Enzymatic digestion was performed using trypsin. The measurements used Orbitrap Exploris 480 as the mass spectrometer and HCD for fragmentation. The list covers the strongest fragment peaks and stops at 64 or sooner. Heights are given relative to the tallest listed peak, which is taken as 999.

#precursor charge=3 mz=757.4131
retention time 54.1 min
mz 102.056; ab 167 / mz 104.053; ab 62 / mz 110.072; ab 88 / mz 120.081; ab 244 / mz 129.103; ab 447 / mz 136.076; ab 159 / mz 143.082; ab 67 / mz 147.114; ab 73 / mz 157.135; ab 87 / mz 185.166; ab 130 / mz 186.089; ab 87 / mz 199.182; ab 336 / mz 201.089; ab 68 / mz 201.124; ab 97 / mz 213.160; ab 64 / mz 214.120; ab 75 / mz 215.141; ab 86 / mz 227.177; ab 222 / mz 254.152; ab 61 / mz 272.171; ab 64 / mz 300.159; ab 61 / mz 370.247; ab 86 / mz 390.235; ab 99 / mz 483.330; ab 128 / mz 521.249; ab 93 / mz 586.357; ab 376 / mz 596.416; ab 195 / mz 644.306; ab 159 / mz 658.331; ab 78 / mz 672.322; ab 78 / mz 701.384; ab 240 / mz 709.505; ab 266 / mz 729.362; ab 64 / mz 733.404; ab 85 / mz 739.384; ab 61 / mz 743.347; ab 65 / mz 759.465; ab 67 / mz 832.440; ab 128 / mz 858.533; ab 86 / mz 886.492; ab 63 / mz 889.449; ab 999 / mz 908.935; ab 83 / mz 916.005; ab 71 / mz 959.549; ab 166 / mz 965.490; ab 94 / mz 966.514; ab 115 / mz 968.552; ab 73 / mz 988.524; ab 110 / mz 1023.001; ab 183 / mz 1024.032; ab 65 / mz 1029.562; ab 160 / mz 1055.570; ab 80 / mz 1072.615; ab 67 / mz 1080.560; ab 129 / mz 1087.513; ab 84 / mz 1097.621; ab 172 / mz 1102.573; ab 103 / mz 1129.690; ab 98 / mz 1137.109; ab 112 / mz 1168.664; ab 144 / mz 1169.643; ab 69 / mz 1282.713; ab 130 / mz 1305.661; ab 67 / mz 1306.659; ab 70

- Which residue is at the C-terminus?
  Lysine, K.

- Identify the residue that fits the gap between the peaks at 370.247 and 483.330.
  For a gap of 113.083, the match is leucine or isoleucine (L/I), with residue mass 113.084.

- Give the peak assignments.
  102.056 E immonium, 104.053 M immonium, 129.103 y1-H2O+, 143.082 internal-AA, 147.114 y1+, 185.166 internal-VI-CO, 186.089 internal-AN, 199.182 internal-IL-CO, 201.089 internal-EA, 201.124 y2-NH3+, 213.160 internal-VI, 214.120 internal-NV, 227.177 internal-IL, 254.152 b3-NH3+, 370.247 b4+, 390.235 y4+, 483.330 b5+, 586.357 y6+, 596.416 b6+, 701.384 y7+, 709.505 b7+, 832.440 y8+, 889.449 y9+, 988.524 y10+, 1097.621 b11+, 1102.573 y11+, 1168.664 b12+, 1282.713 b13+

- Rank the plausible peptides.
  KAAVILISDGEANVGMDPVTAAK 0.99

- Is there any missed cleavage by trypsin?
  1 left uncut: after K1.